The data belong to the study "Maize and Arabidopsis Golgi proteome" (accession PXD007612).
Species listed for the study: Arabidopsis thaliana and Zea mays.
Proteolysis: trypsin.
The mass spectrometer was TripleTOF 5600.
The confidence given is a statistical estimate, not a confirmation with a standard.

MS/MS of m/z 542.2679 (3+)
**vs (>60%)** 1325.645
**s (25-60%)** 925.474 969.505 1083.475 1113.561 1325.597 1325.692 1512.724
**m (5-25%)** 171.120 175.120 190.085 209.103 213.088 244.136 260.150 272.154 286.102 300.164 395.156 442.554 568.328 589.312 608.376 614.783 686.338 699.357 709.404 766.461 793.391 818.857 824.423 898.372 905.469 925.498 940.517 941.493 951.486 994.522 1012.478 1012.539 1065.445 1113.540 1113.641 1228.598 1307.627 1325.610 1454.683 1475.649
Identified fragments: y1 175.120; y5 608.376; y6 709.404; y7 824.423; y8 925.474; y9 1012.478; y10 1113.561; y11 1228.598; y11^2 614.783; y12 1325.645; y12^3 442.554; y13 1454.683; b2 171.120; b3 300.164; y9-H2O 994.522; y12-H2O 1307.627; b9-H2O 898.372; a3 272.154
Candidate: IGEPDTSTDTSKFAR (prob. 99%)
Elemental formula: C68H109N19O27; Theoretical neutral mass: 1623.7740 Da; Explained intensity: 45%; Neutral mass: 1623.782 Da; Order not shown by the fragments: I1-G2, S11-A14